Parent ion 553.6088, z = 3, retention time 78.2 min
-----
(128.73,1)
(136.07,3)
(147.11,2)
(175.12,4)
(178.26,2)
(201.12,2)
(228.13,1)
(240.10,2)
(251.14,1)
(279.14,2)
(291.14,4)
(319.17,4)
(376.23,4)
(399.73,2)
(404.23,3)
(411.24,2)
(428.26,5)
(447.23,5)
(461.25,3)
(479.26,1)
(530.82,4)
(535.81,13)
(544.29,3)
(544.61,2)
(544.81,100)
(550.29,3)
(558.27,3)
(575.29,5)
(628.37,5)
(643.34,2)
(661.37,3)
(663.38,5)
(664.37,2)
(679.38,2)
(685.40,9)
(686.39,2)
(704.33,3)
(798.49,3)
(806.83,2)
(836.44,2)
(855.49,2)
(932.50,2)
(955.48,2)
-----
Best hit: LDIHAIYEEQQGSR
Posterior probability: 99%
Close rivals: none in contention
Modified residues: none | Mass error: -0.9 ppm | Explained intensity: 20% | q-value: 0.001 | Termini: one end was not made by the enzyme | Residues whose order the peaks leave open: L1-H4, Y7-E8, G12-S13
Fragment assignments:
| m/z | ion |
|---|---|
| 175.12 | y1 +R |
| 319.17 | y3 +GS |
| 447.23 | y4 +Q |
| 575.29 | y5 +Q |
| 704.33 | y6 +E |
| 479.26 | b4 |
| 550.29 | b5 +A |
| 663.38 | b6 +I |
| 955.48 | b8 +YE |
| 558.27 | y5-NH3 |
| 279.14 | y5-H2O²⁺ |
| 461.25 | b4-H2O |
| 201.12 | a2 |
| 136.07 | immonium Y |

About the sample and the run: Conditions of this sample: organism: Saccharomyces cerevisiae. Digest: trypsin. Ion dissociation was performed by HCD.